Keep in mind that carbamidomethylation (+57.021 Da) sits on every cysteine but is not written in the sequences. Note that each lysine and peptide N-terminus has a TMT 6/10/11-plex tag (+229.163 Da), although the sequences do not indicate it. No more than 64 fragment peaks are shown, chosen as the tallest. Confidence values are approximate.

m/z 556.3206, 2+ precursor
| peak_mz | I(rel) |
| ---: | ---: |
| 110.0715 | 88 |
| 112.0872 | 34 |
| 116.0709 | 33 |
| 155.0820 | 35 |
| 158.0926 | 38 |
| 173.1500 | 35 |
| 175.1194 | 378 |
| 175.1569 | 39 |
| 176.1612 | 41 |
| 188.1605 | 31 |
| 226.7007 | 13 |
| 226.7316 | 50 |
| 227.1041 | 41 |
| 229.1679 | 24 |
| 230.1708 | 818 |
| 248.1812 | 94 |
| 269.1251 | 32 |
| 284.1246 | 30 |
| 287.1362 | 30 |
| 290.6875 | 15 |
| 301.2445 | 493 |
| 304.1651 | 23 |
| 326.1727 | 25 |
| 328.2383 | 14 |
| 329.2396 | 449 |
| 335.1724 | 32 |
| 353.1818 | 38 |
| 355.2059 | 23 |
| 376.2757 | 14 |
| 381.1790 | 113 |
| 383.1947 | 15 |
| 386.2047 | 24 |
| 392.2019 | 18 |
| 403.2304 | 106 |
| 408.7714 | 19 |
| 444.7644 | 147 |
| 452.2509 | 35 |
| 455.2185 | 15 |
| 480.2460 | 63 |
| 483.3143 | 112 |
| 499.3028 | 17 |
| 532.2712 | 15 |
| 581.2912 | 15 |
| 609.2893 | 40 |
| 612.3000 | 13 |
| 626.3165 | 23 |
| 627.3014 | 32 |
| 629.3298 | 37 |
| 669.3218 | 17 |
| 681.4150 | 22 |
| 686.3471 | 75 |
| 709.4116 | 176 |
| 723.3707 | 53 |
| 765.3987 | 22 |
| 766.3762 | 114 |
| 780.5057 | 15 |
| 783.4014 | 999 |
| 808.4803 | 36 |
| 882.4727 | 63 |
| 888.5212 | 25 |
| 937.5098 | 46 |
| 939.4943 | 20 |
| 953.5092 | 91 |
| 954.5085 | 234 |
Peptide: VPGPEVER, 90%
PTMs: only the fixed ones
Precursor mass error: +2.7 ppm
Intensity explained: 76%
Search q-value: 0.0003
Peak labels: 175.1194 is y1, 304.1651 is y2, 403.2304 is y3, 532.2712 is y4, 629.3298 is y5, 686.3471 is y6, 783.4014 is y7, 392.2019 is y7++, 329.2396 is b1, 483.3143 is b3, 709.4116 is b5, 808.4803 is b6, 937.5098 is b7, 158.0926 is y1-NH3, 287.1362 is y2-NH3, 386.2047 is y3-NH3, 612.3000 is y5-NH3, 669.3218 is y6-NH3, 765.3987 is y7-H2O, 766.3762 is y7-NH3, 383.1947 is y7-H2O++, 301.2445 is a1, 681.4150 is a5, 155.0820 is internal-PG, 227.1041 is internal-PE, 284.1246 is internal-GPE, 326.1727 is internal-PEV, 381.1790 is internal-PGPE, 455.2185 is internal-PEVE, 480.2460 is internal-PGPEV, 609.2893 is internal-PGPEVE, 112.0872 is imm(R-NH3), 230.1708 is tag ion

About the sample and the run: The specimen is from Arabidopsis thaliana. Whole 9-day-old seedlings treated 12 h with 5 µg/mL tunicamycin or untreated; urea lysis, TCA precipitation, trypsin digestion, TMT labelling, high-pH reverse-phase fractionation, nanoLC-MS/MS on Q Exactive Plus. Conditions of this sample: material: whole seedlings. Protein cleavage by trypsin. Fragmentation: HCD.